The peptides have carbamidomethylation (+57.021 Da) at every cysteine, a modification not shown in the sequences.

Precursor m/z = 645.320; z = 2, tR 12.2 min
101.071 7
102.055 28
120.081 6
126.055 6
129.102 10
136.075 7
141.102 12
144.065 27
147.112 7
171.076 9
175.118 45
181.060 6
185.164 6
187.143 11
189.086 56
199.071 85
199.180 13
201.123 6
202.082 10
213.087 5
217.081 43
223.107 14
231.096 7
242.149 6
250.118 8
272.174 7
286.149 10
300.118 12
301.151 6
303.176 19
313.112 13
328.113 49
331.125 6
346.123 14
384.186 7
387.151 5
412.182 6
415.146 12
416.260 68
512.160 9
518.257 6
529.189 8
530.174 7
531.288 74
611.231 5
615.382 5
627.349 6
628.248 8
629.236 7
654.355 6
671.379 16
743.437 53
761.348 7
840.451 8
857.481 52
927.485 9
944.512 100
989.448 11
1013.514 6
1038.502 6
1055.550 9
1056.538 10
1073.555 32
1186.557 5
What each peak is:
| m/z | ion |
|---|---|
| 101.071 | imm Q |
| 102.055 | imm E |
| 175.118 | y1+ |
| 189.086 | a2+ |
| 199.071 | b2-H2O+ |
| 202.082 | internal-SN |
| 213.087 | internal-TE-H2O |
| 217.081 | b2+ |
| 231.096 | internal-TE |
| 242.149 | internal-LQ |
| 286.149 | y2-NH3+ |
| 301.151 | internal-SNV |
| 303.176 | y2+ |
| 313.112 | internal-ESN-H2O |
| 328.113 | b3-H2O+ |
| 331.125 | internal-ESN |
| 346.123 | b3+ |
| 415.146 | b4-H2O+ |
| 416.260 | y3+ |
| 529.189 | b5-H2O+ |
| 530.174 | b5-NH3+ |
| 531.288 | y4+ |
| 627.349 | y5-NH3+ |
| 629.236 | b6-NH3+ |
| 743.437 | y6+ |
| 840.451 | y7-NH3+ |
| 857.481 | y7+ |
| 927.485 | y8-NH3+ |
| 944.512 | y8+ |
| 1055.550 | y9-H2O+ |
| 1056.538 | y9-NH3+ |
| 1073.555 | y9+ |
Putative peptide: DTESNVLDLQR
ID confidence: 0.99
Modifications: none | Molecular formula: C52H88N16O22 | Calculated mass: 1288.6259 Da | Explained intensity: 76% | Backbone bonds with an ion: 8 of 10 | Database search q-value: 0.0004 | Source protein: Myosin-2 heavy chain (mhcA, P08799) | Position in protein: 860-870 | Taxon: Dictyostelium discoideum | Neutral mass: 1288.625 Da

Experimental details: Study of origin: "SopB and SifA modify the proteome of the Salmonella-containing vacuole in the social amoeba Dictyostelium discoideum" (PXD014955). Species listed for the study: Dictyostelium discoideum and Salmonella enterica subsp. enterica serovar Typhimurium str. 14028S. The sample: fraction: gel slice 3. The peptides come from proteins digested with trypsin. Instrument and fragmentation method: Q Exactive, HCD.